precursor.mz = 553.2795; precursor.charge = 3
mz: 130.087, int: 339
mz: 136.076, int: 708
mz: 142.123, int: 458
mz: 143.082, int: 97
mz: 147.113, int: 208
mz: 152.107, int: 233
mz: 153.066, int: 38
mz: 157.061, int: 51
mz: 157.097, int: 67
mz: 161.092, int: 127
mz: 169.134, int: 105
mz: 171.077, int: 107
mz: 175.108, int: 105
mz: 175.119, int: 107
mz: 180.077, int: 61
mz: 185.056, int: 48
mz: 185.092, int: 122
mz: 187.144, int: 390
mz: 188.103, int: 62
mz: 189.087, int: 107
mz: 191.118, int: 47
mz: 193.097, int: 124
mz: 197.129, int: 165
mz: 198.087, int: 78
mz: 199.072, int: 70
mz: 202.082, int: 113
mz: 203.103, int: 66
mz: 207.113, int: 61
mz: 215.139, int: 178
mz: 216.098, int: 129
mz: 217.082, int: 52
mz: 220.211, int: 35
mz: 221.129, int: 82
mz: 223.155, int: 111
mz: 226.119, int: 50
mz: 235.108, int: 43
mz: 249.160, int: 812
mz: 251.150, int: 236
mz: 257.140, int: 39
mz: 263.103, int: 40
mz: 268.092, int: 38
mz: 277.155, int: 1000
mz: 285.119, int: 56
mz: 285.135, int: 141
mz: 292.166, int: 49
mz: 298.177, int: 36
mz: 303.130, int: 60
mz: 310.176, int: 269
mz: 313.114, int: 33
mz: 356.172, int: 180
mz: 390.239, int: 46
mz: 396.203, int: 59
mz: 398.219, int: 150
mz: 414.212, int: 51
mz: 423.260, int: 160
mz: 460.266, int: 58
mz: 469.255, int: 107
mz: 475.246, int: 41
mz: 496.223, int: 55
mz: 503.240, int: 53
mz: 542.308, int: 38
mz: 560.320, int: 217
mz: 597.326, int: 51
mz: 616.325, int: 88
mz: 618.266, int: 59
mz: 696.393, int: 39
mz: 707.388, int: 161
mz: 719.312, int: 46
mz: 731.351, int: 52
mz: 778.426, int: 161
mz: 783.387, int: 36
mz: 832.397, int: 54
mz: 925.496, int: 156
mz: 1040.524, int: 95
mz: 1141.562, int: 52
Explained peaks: y1 +K 147.113, y2 +Y 310.176, y3 +L 423.260, y4 +H 560.320, y5 +F 707.388, y6 +A 778.426, y7 +F 925.496, y8 +D 1040.524, y9 +T 1141.562, b2 +LT 215.139, y1-NH3 130.087, y2-H2O 292.166, y4-H2O 542.308, b2-H2O 197.129, b3-H2O 298.177, a2 187.144, TSN-H2O internal 285.119, TSN internal 303.130, AFH internal 356.172, FHL internal 398.219, HLY internal 414.212, AFHL internal 469.255, FAFH internal 503.240, immonium Y 136.076
Likeliest peptide: LTTSNTDFAFHLYK
Estimated probability: 0.99
Modifications: none | Chemical formula: C77H112N18O23 | Theoretical neutral mass: 1656.8148 Da | Error: +1.1 ppm | From protein: Serpin family A member 3 (SERPINA3, F6ZLR1) | Protein positions: 99-112 | Neutral mass: 1656.817 Da | Order not fixed by the main ion series: L1-T2, T3-N5

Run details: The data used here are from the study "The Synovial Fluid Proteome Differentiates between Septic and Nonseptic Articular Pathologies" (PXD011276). Derived from Equus caballus. The sample: material: synovial fluid; health: healthy; collection: post mortem, abattoir; extract: ProteoMiner low-abundance protein enrichment, on-bead tryptic digest. Proteins were cut into peptides with trypsin. For these measurements the instrument was Q Exactive.